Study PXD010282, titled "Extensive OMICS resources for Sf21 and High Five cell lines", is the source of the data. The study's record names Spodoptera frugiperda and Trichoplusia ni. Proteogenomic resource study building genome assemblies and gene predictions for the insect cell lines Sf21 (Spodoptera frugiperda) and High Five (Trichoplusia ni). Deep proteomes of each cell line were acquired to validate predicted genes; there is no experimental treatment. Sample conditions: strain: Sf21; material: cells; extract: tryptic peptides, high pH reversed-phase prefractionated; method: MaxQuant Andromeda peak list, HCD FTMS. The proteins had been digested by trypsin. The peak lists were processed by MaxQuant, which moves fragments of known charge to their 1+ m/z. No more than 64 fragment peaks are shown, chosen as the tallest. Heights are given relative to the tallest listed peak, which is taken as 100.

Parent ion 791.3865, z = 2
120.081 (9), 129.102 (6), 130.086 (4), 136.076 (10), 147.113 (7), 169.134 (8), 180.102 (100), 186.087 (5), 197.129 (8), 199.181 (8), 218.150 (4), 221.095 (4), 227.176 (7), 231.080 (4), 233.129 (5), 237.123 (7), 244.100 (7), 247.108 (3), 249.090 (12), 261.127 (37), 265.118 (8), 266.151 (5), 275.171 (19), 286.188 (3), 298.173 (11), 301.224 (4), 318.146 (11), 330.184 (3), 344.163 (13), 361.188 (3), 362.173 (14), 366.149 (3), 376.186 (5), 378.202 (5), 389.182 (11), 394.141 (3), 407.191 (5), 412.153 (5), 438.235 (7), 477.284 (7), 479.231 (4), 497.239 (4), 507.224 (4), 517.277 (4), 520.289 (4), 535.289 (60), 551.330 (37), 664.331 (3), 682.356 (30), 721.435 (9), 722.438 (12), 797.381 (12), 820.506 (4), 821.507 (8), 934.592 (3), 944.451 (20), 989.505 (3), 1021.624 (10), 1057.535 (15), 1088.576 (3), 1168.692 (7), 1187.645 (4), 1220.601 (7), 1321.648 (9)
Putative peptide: IM[Oxidation]TYLFDFPYGAK
Posterior probability: 99%
Chemical formula: C77H108N14O20S; Mass error: -0.0 ppm; Share of listed intensity explained: 56%; Cleavages seen: 11 of 12; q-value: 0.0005
Ion assignments: y5 535.289, b2 261.127, y6 682.356, y8 944.451, y3 275.171, y9 1057.535, b3 362.173, b3-H2O 344.163, y7 797.381, int M[Oxidation]T 249.090, int PYG 318.146, int PYGA 389.182, imm Y 136.076, imm F 120.081, y11 1321.648, b2-CH4SO 197.129, int TY 265.118, y4 438.235, y1 147.113, int TY-CO 237.123, y10 1220.601, y1-H2O 129.102, a2 233.129, int LFD 376.186, int M[Oxidation]TY 412.153, int TYL 378.202, int M[Oxidation]T-H2O 231.080, y2 218.150, int M[Oxidation]T-CO 221.095, b4-H2O 507.224, y1-NH3 130.086, int TY-H2O 247.108, int M[Oxidation]TY-H2O 394.141